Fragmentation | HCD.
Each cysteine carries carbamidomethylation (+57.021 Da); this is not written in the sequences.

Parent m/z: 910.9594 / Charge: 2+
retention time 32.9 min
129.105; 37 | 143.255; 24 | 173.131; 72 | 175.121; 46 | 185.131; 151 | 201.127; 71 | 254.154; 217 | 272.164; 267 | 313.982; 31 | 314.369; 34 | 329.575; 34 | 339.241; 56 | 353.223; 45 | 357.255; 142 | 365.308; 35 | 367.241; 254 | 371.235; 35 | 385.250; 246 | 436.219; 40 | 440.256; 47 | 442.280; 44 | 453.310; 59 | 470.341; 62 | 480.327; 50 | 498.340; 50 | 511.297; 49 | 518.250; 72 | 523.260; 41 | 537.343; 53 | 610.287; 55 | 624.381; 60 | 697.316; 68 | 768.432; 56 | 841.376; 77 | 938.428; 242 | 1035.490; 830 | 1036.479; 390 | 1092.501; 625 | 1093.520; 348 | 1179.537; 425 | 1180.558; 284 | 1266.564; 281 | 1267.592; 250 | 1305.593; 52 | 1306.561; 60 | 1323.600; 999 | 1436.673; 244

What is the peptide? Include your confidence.
LASLLGSSGPPGSSSSSSSR, probability 99%

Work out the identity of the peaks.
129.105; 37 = ? | 143.255; 24 = ? | 173.131; 72 = SL-CO internal | 175.121; 46 = y_1+ | 185.131; 151 = b_2+ | 201.127; 71 = SL internal | 254.154; 217 = b_3-H2O+ | 272.164; 267 = b_3+ | 313.982; 31 = ? | 314.369; 34 = ? | 329.575; 34 = ? | 339.241; 56 = ? | 353.223; 45 = ? | 357.255; 142 = a_4+ | 365.308; 35 = ? | 367.241; 254 = b_4-H2O+ | 371.235; 35 = SLLG internal | 385.250; 246 = b_4+ | 436.219; 40 = y_4+ | 440.256; 47 = ? | 442.280; 44 = ? | 453.310; 59 = ? | 470.341; 62 = a_5+ | 480.327; 50 = b_5-H2O+ | 498.340; 50 = b_5+ | 511.297; 49 = ? | 518.250; 72 = y_11++ | 523.260; 41 = y_5+ | 537.343; 53 = b_6-H2O+ | 610.287; 55 = y_6+ | 624.381; 60 = b_7-H2O+ | 697.316; 68 = y_7+ | 768.432; 56 = b_9-H2O+ | 841.376; 77 = y_9+ | 938.428; 242 = y_10+ | 1035.490; 830 = y_11+ | 1036.479; 390 = ? | 1092.501; 625 = y_12+ | 1093.520; 348 = ? | 1179.537; 425 = y_13+ | 1180.558; 284 = ? | 1266.564; 281 = y_14+ | 1267.592; 250 = ? | 1305.593; 52 = y_15-H2O+ | 1306.561; 60 = y_15-NH3+ | 1323.600; 999 = y_15+ | 1436.673; 244 = y_16+

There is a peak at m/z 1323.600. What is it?
m/z 1323.600, ion y_15+, the last 15 residues (GSSGPPGSSSSSSSR), charge 1+.